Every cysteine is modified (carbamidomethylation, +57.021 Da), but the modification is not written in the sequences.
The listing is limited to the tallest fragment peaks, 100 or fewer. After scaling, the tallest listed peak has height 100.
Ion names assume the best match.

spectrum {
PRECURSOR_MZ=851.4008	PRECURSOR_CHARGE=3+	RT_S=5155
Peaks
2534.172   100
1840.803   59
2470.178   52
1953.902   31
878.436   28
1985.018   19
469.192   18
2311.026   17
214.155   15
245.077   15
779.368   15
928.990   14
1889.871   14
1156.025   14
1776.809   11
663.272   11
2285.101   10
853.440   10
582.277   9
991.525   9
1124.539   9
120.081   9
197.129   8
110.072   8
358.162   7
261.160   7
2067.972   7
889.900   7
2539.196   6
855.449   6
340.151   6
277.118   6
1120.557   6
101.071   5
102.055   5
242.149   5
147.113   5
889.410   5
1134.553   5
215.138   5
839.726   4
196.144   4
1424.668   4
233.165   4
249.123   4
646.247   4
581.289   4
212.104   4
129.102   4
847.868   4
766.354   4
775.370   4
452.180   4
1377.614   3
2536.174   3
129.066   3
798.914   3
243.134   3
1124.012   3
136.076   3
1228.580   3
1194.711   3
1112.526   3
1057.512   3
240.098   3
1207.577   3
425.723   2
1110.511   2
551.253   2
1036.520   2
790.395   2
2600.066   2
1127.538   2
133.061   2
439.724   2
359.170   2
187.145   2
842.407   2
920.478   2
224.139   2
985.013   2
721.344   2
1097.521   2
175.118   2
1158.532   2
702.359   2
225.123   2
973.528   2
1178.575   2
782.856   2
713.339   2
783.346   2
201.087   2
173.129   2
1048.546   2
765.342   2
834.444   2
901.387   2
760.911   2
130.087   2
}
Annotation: 147.113 is y1 | 721.344 is y6 | 1110.511 is y9 | 782.856 is y13²⁺ | 1840.803 is y15 | 1953.902 is y16 | 2311.026 is y19 | 1156.025 is y19²⁺ | 242.149 is b2 | 129.102 is y1-H2O | 130.087 is y1-NH3 | 1776.809 is y15-CH4SO | 224.139 is b2-H2O | 225.123 is b2-NH3 | 340.151 is b3-NH3 | 469.192 is b4-NH3 | 581.289 is b5-H2O | 582.277 is b5-NH3 | 1057.512 is b9-H2O | 1424.668 is b12-H2O | 713.339 is b12-NH3²⁺ | 101.071 is a1 | 214.155 is a2 | 358.162 is internal IDE | 102.055 is E immonium | 110.072 is H immonium | 120.081 is F immonium
Proposed peptide: QIDELIFESTHELM[+15.9949]EAM[+15.9949]ENIK, highly likely
Elemental formula: C109H174N26O40S2; Calculated monoisotopic mass: 2551.1822 Da; Backbone bonds with an ion: 7 of 20; Stretches of unproven order: Q1-I2, D3-L5, F7-E8, S9-E12, L13-E15, A16-I20

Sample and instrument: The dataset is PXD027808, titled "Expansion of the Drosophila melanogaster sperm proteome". Taxon: Drosophila melanogaster. Sample details: strain: w1118; material: sperm from seminal vesicles; time: 7 days old; medium: cornmeal medium. Protease used: trypsin. Instrument of acquisition: Q Exactive.